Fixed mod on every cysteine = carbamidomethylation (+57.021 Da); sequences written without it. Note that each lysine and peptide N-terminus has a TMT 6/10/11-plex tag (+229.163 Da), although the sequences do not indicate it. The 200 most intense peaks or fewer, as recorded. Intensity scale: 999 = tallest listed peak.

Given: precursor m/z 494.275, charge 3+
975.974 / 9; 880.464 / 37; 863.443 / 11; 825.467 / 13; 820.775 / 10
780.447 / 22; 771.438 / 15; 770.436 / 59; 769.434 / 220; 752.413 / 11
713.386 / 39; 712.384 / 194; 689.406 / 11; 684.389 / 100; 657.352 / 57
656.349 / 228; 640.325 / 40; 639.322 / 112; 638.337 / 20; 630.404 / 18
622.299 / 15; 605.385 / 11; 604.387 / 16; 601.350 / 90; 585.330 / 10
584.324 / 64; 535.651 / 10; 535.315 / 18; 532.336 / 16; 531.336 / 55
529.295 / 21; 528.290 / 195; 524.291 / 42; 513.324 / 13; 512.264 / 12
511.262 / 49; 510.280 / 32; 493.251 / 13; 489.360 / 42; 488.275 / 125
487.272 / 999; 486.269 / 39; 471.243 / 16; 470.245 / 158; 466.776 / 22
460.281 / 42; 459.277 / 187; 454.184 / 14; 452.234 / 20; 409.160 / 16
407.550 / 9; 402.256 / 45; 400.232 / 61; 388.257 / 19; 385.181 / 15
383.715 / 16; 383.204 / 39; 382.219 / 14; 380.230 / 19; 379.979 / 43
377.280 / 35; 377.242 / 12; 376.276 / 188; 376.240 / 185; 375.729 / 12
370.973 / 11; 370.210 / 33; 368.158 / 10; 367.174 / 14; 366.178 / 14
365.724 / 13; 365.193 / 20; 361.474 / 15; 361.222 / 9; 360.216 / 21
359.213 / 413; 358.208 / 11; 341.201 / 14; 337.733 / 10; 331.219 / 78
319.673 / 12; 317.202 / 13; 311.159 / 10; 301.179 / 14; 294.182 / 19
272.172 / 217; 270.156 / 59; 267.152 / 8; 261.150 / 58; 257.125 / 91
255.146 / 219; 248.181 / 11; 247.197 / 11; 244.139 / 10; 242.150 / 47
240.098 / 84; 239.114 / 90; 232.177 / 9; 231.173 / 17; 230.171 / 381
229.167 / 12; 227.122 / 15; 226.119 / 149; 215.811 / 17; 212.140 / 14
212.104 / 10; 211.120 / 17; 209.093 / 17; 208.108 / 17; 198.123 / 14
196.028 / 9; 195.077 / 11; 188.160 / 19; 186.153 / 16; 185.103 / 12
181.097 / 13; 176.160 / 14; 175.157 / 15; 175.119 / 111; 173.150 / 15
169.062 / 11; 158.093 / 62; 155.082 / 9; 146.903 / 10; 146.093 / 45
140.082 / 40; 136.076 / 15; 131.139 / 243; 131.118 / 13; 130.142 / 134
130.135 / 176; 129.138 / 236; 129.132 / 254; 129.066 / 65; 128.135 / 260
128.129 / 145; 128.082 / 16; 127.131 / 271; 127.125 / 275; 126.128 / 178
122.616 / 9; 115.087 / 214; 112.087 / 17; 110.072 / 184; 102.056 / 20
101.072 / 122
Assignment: EQPQLQQQPR
Match confidence: confident
Mods: only the fixed ones; Elemental formula: C60[13C]4H106N19[15N]O20; Calculated monoisotopic mass: 1479.7997 Da; Share of listed intensity explained: 74%; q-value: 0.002; Neutral mass: 1479.803 Da
Marked peaks: y_1 175.119, y_2 272.172, y_3 400.232, y_4 528.290, y_5 656.349, y_6 769.434, b_1 359.213, b_2 487.272, b_3 584.324, b_4 712.384, b_5 825.467, y_1-NH3 158.093, y_2-NH3 255.146, y_3-H2O 382.219, y_3-NH3 383.204, y_4-H2O 510.280, y_4-NH3 511.262, y_5-NH3 639.322, y_6-NH3 752.413, y_7-NH3 880.464, b_2-NH3 470.245, a_1 331.219, a_2 459.277, a_4 684.389, int(QP-CO) 198.123, int(QP) 226.119, int(QL) 242.150, int(QQ) 257.125, int(QLQ) 370.210, int(QQQ) 385.181, Q immonium 101.072, E immonium 102.056, R-NH3 immonium 112.087, cleaved tag 230.171, reporter ion 126.128, reporter ion 127.125, reporter ion 127.131, reporter ion 128.129, reporter ion 128.135, reporter ion 129.132, reporter ion 129.138, reporter ion 130.135, reporter ion 130.142, reporter ion 131.139, int(QP) 13C 227.122, cleaved tag 13C 231.173, b_1 13C 360.216, b_1 13C2 361.222, a_2 13C 460.281, b_2 13C 488.275, y_4-NH3 13C 512.264, y_4 13C 529.295, b_3 13C 585.330, y_5-NH3 13C 640.325, y_5 13C 657.352, b_4 13C 713.386, y_6 13C 770.436, y_6 13C2 771.438

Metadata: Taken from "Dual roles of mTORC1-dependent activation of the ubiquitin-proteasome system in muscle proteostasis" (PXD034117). Biological source: Mus musculus. Sample conditions: material: skeletal muscle. The proteins underwent trypsin digestion. Instrument = Q Exactive HF.